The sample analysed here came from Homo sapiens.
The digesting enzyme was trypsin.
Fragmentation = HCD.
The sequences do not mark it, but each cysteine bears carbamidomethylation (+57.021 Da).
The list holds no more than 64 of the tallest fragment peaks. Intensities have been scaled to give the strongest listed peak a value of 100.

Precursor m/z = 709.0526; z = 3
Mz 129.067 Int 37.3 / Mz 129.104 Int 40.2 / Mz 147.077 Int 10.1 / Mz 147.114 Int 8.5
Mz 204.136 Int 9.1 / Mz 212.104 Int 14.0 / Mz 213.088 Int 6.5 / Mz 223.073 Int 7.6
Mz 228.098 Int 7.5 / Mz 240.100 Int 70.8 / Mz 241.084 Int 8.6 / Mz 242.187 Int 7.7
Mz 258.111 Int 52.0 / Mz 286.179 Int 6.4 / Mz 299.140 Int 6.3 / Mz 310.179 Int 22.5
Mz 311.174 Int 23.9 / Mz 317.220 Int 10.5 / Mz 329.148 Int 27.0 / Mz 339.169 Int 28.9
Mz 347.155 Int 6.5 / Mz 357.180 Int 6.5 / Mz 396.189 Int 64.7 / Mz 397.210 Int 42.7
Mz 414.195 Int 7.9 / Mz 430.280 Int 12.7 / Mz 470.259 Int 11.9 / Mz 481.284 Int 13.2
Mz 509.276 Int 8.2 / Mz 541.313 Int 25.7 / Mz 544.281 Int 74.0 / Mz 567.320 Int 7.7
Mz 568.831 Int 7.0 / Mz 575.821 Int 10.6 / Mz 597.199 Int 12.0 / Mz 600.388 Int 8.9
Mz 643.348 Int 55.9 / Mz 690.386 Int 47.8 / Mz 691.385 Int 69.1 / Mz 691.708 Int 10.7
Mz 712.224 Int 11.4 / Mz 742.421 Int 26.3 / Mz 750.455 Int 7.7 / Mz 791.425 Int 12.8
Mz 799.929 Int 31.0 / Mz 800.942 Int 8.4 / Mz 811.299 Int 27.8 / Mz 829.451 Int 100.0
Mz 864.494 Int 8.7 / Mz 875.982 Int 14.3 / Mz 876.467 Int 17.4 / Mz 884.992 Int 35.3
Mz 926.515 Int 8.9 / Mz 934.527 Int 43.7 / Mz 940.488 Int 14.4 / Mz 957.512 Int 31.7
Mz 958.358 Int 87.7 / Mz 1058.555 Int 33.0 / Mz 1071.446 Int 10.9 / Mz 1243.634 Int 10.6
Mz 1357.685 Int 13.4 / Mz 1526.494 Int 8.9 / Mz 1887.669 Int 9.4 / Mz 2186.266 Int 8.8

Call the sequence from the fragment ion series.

The precursor ion (m/z 709.0526, charge 3+) has a neutral mass of 2124.136 Da.

y series (read from the C-terminus; start 19.018, water plus a proton):
y1 147.114: +128.096 = K
y2 310.179: +163.065 = Y
y3 397.210: +87.031 = S
y4 544.281: +147.071 = F
y5 643.348: +99.067 = V
y6 742.421: +99.073 = V
y7 829.451: +87.030 = S
y8 957.512: +128.061 = Q
y9 1058.555: +101.043 = T
y11 1243.634: +185.079 = tentatively A + N, or G + Q, order unknown
y12 1357.685: +114.051 = N
Interval from the last y ion to the full peptide (MH+): 767.46 = a gap, left open

b series, reading in from the N-terminus, initial value a proton (1.007):
b2 258.111: +257.104 = tentatively A + W, or E + Q, order unknown
b3 357.180: +99.069 = V
b4 414.195: +57.015 = G

Given the precursor mass, the b ion at 414.195 and the y ion at 1357.685 break bonds that are 354.27 apart: a gap, left open

Reading, N- to C-terminus: (257.104 Da)VG(354.27 Da)N(185.079 Da)TQSVVFSYK (unresolved stretches are given as masses).

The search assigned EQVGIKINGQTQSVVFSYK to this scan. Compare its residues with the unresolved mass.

257.104: EQ, 257.101 by calculation
354.27: IKI, 354.263 by calculation
185.079: GQ, 185.080 by calculation
Calculated mass 2124.122 Da; observed 2124.136 Da.

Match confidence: near certain, 99%
Matched peaks: 129.104 = y1-H2O | 147.077 = y2-NH3(2+) | 147.114 = y1 | 240.100 = b2-H2O | 241.084 = b2-NH3 | 242.187 = IK internal | 258.111 = b2 | 286.179 = SVV internal | 310.179 = y2 | 339.169 = b3-H2O | 357.180 = b3 | 396.189 = b4-H2O | 397.210 = y3 | 414.195 = b4 | 470.259 = y8-H2O(2+) | 509.276 = b5-H2O | 544.281 = y4 | 575.821 = b11-H2O(2+) | 643.348 = y5 | 742.421 = y6 | 750.455 = b7-H2O | 799.929 = y14(2+) | 829.451 = y7 | 864.494 = b8-H2O | 875.982 = y16-H2O(2+) | 876.467 = y16-NH3(2+) | 884.992 = y16(2+) | 934.527 = y17(2+) | 940.488 = y8-NH3 | 957.512 = y8 | 1058.555 = y9 | 1243.634 = y11 | 1357.685 = y12